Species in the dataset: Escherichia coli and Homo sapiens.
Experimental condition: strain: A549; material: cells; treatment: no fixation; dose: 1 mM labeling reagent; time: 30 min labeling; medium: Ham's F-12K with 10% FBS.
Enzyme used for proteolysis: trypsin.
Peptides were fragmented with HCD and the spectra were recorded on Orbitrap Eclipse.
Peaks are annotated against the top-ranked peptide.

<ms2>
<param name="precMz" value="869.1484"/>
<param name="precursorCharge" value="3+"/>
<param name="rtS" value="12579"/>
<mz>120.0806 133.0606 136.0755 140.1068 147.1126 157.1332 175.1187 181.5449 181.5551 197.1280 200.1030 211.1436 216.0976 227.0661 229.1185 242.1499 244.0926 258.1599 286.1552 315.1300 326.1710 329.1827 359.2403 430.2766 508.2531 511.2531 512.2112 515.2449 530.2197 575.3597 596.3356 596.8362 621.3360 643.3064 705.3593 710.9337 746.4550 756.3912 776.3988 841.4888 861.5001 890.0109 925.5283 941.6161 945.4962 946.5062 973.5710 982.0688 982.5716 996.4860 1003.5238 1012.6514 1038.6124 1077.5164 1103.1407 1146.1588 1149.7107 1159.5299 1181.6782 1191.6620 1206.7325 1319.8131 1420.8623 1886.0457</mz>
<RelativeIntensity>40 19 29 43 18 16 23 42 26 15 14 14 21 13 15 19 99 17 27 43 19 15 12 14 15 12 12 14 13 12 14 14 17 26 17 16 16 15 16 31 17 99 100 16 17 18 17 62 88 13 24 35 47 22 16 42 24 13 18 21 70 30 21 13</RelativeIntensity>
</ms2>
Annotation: y1 +R 175.1187, y3 +AI 359.2403, y4 +A 430.2766, y8 941.6161, y9 +A 1012.6514, y10 +H 1149.7107, y10(2+) 575.3597, y11 +G 1206.7325, y12 +L 1319.8131, y13 +T 1420.8623, y13(2+) 710.9337, y14(2+) +A 746.4550, y16(2+) +TE 861.5001, y17(2+) +G 890.0109, y18(2+) +A 925.5283, y19(2+) +L 982.0688, y20(2+) +L 1038.6124, y22(2+) +SQ 1146.1588, y23(2+) +A 1181.6782, b2 +DQ 244.0926, b3 +A 315.1300, b5 +SQ 530.2197, b6 +L 643.3064, b7 +L 756.3912, b2-17 227.0661, b5-18 512.2112, a2 216.0976, internal QA 200.1030, internal QL 242.1499, internal SQL 329.1827, y19(2+)+i 982.5716
Interpretation: DQASQLLAGTEATLGHAK[Propionyl]TLLAAIR
Estimated probability: 50%
Neutral mass: 2604.423 Da